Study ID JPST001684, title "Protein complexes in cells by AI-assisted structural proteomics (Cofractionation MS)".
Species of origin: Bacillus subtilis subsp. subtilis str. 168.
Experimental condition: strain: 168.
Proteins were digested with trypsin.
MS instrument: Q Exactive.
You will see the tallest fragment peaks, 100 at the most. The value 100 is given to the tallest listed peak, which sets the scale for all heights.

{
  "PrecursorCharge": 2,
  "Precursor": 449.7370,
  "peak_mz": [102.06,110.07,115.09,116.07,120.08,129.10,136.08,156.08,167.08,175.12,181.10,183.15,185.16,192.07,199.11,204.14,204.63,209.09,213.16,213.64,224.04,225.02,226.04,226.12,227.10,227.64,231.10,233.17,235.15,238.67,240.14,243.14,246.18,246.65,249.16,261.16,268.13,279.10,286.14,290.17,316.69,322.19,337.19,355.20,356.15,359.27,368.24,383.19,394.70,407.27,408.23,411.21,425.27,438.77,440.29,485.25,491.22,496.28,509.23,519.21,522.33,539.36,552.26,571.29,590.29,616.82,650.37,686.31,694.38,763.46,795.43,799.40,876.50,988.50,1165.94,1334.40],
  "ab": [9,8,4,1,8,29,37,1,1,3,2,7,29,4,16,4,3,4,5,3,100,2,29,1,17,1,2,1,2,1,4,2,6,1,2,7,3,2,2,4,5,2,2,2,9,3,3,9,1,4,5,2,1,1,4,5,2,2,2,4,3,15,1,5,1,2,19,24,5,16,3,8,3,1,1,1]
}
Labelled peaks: 204.14 = y2, 261.16 = y3, 408.23 = y4, 571.29 = y5, 686.31 = y6, 799.40 = y7, 213.16 = b2, 129.10 = y1-H2O, 185.16 = a2, 120.08 = imm F, 136.08 = imm Y
Top hit: VLDYFGGK, probability 0.99
Modified residues: none | Elemental formula: C43H63N9O12 | Error: -0.2 ppm | Cleavages seen: 6 of 7 | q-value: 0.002 | Source protein: CCA-adding enzyme (cca, P42977)